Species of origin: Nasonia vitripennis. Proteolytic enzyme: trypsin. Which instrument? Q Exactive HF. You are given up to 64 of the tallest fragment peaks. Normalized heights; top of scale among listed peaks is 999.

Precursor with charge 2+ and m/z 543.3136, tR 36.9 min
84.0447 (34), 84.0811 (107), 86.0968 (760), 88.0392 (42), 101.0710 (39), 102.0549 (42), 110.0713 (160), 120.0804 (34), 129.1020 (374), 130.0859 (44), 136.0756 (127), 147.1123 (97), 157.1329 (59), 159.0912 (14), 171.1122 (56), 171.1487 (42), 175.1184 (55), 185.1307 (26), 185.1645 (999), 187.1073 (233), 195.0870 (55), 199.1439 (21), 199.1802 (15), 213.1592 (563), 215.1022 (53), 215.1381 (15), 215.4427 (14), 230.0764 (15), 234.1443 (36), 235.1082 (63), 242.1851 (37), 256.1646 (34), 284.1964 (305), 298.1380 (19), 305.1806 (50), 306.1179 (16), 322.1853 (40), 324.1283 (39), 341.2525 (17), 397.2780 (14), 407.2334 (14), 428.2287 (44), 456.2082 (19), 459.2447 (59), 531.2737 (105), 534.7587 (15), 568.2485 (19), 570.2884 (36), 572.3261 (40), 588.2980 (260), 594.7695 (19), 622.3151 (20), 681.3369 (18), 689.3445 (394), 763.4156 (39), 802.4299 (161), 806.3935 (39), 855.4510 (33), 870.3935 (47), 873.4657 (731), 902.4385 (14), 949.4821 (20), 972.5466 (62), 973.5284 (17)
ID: IVALTGPEASK
Assignment confidence: 99%
Mods: none; Molecular formula: C48H84N12O16; Mass error: -0.2 ppm; Bond coverage: 8 of 10; Species: Nasonia vitripennis; Residues the ladder does not order: I1-V2, P7-E8
Marked peaks: {"imm(E-H2O)": 84.0447, "imm(K-NH3)": 84.0811, "imm(L/I)": 86.0968, "imm(E)": 102.0549, "y1-H2O": 129.1020, "y1-NH3": 130.0859, "y1": 147.1123, "internal VA": 171.1122, "a2": 185.1645, "b2": 213.1592, "internal LT": 215.1381, "y2": 234.1443, "b3": 284.1964, "internal PEA": 298.1380, "y3": 305.1806, "b4": 397.2780, "y9-H2O²⁺": 428.2287, "y5": 531.2737, "y6-H2O": 570.2884, "y6": 588.2980, "y7": 689.3445, "y8": 802.4299, "y9-H2O": 855.4510, "y9": 873.4657}